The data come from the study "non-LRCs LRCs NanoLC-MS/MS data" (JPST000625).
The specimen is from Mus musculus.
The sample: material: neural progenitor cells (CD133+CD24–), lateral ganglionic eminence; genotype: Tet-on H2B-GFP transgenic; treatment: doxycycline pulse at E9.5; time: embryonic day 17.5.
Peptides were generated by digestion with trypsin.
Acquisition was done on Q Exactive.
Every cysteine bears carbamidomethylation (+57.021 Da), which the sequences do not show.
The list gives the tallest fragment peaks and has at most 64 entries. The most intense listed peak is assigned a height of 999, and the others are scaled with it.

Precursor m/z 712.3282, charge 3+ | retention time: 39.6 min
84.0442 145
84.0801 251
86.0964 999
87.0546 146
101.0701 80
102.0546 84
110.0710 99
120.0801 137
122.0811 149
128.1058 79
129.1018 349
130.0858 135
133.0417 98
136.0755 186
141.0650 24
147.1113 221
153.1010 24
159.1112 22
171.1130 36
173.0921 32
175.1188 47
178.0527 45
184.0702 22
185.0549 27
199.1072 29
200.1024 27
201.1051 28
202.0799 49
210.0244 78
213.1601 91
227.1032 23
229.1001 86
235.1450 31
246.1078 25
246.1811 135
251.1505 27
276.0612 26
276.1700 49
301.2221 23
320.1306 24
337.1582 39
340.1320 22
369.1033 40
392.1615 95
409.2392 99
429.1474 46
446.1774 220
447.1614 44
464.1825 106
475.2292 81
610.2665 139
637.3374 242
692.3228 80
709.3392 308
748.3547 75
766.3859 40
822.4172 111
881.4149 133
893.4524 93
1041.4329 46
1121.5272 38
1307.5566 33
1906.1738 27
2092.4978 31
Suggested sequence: QAHLCVLASNCDEPMYVK
Chance of being right: 99%
Chemical formula: C90H143N25O29S3
Theoretical neutral mass: 2133.9646 Da
Matched intensity: 75%
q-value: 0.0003
From protein: Small ribosomal subunit protein eS12 (Rps12, P63323)
Residues: 46-63
Precursor neutral mass: 2133.963 Da
Order not shown by the fragments: Q1-A2, L4-C5, S9-N10, P14-M15
Ions assigned:
m/z 84.0442: E-H2O immonium
m/z 84.0801: K-NH3 immonium
m/z 86.0964: L/I immonium
m/z 87.0546: N immonium
m/z 101.0701: a1
m/z 102.0546: E immonium
m/z 110.0710: H immonium
m/z 129.1018: y1-H2O
m/z 130.0858: y1-NH3
m/z 133.0417: C(cam) immonium
m/z 136.0755: Y immonium
m/z 147.1113: y1
m/z 184.0702: SN-H2O internal
m/z 200.1024: b2
m/z 201.1051: PM-CO internal
m/z 202.0799: SN internal
m/z 213.1601: VL internal
m/z 229.1001: PM internal
m/z 246.1811: y2
m/z 251.1505: HL internal
m/z 276.0612: CD internal
m/z 320.1306: b3-NH3
m/z 337.1582: b3
m/z 392.1615: PMY internal
m/z 409.2392: y3
m/z 610.2665: b5
m/z 637.3374: y5
m/z 692.3228: b6-NH3
m/z 709.3392: b6
m/z 748.3547: y6-H2O
m/z 766.3859: y6
m/z 822.4172: b7
m/z 881.4149: y7
m/z 893.4524: b8
m/z 1041.4329: y8